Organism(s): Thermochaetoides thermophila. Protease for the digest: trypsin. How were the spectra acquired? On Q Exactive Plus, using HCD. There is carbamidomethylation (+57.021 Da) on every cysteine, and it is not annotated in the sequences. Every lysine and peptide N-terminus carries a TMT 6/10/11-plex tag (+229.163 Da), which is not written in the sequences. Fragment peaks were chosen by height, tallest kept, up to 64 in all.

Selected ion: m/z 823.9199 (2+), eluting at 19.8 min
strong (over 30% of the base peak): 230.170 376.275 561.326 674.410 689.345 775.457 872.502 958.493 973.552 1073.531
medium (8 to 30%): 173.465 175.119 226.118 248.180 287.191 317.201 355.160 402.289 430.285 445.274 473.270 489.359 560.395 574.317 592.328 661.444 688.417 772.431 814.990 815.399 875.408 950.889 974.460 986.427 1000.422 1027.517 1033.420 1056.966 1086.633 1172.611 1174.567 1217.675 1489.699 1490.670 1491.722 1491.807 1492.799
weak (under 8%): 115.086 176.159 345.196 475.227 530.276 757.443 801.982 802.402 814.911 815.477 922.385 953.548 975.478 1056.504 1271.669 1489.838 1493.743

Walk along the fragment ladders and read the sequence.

The 2+ precursor ion, m/z 823.9199, has neutral mass 1645.825 Da.

In the y series, reading runs from the C-terminus and begins at water plus a proton (19.018):
y1 175.119: +156.101 = R
y? 475.227: +300.108 = tentatively H + Y, or N + W, order unknown
y? 772.431: +297.204 = a gap of unknown composition
y? 958.493: +186.062 = tentatively W, or A + D, or E + G, order unknown
y? 1174.567: +216.074 = tentatively D + T, or E + S, order unknown
Delta (MH+ - last y): 472.27 = tentatively D + Q, or E + N, or G + W, after taking off the terminal +229.16, order unknown

From a start of one proton (1.007), the b ions read from the N-terminal end:
b1 287.191: +286.184 = G with the terminal +229.16
b2 473.270: +186.079 = W
b3 574.317: +101.047 = T
b4 689.345: +115.028 = tentatively D
b? 875.408: +186.063 = tentatively W, or A + D, or E + G, order unknown
b? 1172.611: +297.203 = a gap of unknown composition

That gives GWT(115.028 Da)(186.063 Da)(297.203 Da)(300.108 Da)R; these steps do not settle the rest.

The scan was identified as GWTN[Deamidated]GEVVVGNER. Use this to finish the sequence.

- N[Deamidated]: calculated 115.027, observed 115.028
- GE: calculated 186.064, observed 186.063
- VVV: calculated 297.205, observed 297.203
- GNE: calculated 300.107, observed 300.108
Calculated mass 1645.826 Da; observed 1645.825 Da.

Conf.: 99%
Annotation: y1 = 175.12 | y4 = 475.23 | y7 = 772.43 | y9 = 958.49 | y11 = 1174.57 | b1 = 287.19 | b2 = 473.27 | b3 = 574.32 | b4 = 689.35 | b6 = 875.41 | b9 = 1172.61 | a2 = 445.27 | precursor-H2O^2 = 814.91 | precursor-NH3^2 = 815.40 | intact tag = 230.17